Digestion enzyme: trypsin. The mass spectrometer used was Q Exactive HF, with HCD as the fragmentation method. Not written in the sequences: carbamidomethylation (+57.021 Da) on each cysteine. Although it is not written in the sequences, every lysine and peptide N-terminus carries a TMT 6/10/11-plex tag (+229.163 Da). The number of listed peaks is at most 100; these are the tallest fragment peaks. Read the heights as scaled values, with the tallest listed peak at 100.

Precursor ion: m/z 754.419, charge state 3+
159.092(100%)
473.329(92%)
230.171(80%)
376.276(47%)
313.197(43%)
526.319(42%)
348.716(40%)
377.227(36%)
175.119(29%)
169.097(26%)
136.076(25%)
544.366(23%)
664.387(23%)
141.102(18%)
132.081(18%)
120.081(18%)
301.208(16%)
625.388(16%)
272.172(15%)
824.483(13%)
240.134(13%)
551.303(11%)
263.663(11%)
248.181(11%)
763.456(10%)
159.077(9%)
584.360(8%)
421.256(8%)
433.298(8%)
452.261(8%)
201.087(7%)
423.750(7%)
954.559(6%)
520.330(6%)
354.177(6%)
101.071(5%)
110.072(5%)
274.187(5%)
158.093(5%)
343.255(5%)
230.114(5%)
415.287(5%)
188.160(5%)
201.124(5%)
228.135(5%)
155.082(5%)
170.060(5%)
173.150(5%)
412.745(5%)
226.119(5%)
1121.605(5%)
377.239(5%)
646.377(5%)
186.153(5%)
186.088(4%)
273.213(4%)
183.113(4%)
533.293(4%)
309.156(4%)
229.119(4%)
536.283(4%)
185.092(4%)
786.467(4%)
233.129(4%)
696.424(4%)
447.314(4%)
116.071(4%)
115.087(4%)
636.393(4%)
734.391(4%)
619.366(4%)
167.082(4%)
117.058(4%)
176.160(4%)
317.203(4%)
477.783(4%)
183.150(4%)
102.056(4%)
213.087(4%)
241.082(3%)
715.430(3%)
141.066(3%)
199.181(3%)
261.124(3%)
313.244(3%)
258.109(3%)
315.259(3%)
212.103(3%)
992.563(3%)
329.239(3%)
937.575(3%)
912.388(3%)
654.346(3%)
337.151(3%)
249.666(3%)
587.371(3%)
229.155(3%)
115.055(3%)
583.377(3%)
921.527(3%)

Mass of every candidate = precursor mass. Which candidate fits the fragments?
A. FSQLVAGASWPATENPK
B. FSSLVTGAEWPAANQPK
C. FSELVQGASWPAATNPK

Answer: B, FSSLVTGAEWPAANQPK.

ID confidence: firm, 99%
Peak labels:
- 159.092: W immonium
- 473.329: y2
- 230.171: cleaved tag
- 376.276: y1
- 664.387: b4
- 120.081: F immonium
- 240.134: internal PAA
- 551.303: b3
- 763.456: b5
- 584.360: y3-NH3
- 954.559: y7
- 354.177: internal PAAN
- 101.071: Q immonium
- 230.114: internal TGA
- 1121.605: b9
- 377.239: b1
- 646.377: b4-H2O
- 533.293: b3-H2O
- 786.467: y5
- 636.393: a4
- 477.783: y7(2+)
- 102.056: E immonium
- 715.430: y4
- 258.109: internal GAE
- 212.103: internal TGA-H2O
- 992.563: b8
- 583.377: y3-H2O
- 921.527: b7
Probably co-isolated: APQVAGALLDADCSEDFVR (3+), giving y1 175.119, y2 274.187, y3 421.256, b3 526.319, y4 536.283, b4 625.388, b5 696.424, b7 824.483, y7 912.388, b8 937.575